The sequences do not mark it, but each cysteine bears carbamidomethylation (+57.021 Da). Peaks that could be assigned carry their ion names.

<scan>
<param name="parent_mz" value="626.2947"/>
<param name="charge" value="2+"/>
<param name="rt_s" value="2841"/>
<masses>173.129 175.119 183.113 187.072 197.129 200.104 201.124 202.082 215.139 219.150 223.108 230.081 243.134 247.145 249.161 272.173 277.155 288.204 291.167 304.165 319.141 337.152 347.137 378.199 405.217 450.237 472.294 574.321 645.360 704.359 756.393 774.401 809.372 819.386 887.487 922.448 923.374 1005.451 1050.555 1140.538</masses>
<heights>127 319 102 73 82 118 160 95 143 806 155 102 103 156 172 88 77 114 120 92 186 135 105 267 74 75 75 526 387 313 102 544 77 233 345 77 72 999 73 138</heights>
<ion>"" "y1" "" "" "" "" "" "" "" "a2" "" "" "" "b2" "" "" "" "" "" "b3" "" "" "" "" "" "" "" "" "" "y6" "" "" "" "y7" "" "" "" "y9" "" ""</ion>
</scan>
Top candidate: FVGEDGTEIER
Assignment confidence: near certain, 99%
Formula: C53H82N14O21
Error: -2.4 ppm
Share of listed intensity explained: 36%
Cleavages seen: 5 of 10
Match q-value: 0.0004
Residues whose order the peaks leave open: F1-V2, G6-E10

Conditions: The enzyme used for digestion was trypsin. Acquired on Q Exactive.